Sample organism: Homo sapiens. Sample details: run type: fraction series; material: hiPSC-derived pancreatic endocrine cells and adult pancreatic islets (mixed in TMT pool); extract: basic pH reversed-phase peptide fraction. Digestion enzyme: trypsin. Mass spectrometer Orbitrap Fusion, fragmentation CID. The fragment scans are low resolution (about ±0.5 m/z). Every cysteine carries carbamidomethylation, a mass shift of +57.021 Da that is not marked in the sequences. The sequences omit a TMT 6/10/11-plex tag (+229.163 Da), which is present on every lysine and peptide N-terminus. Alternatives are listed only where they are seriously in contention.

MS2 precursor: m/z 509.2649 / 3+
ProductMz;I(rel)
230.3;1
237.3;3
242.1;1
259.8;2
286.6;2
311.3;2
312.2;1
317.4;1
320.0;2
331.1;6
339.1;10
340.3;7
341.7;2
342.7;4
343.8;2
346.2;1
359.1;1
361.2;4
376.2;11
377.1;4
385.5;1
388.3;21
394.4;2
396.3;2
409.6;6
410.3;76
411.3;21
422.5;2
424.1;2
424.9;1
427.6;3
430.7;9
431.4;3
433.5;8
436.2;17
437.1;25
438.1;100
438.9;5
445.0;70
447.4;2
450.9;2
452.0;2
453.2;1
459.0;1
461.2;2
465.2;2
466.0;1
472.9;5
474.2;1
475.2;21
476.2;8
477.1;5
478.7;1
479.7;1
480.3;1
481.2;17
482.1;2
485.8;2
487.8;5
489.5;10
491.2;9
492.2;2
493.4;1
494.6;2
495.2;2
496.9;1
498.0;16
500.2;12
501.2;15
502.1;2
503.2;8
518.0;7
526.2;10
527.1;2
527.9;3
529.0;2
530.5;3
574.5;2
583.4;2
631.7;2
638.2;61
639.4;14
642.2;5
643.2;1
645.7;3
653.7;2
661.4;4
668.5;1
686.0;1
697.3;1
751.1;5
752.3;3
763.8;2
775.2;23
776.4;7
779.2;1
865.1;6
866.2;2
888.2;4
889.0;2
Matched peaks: 361.2 is y2 +WR, 475.2 is y3 +N, 638.2 is y4 +Y, 376.2 is y5++ +L, 433.5 is y6++ +N, 501.2 is b3 +ASL, 661.4 is b4 +C, 775.2 is b5 +N, 445.0 is b6++ +L, 526.2 is b7++ +Y, 388.3 is b5++ or b2, 503.2 is prec-H2O+++, 476.2 is y3 iso1, 502.1 is b3 iso1, 639.4 is y4 iso1
Best match: ASLCNLYNWR (99%)
Modified residues: only the fixed ones; Calculated mass: 1524.7710 Da; Intensity explained: 36%; Backbone bonds with an ion: 6 of 9; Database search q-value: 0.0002; Protein's organism: Homo sapiens; Neutral mass: 1524.773 Da; Order taken from the database: A1-L3, W9-R10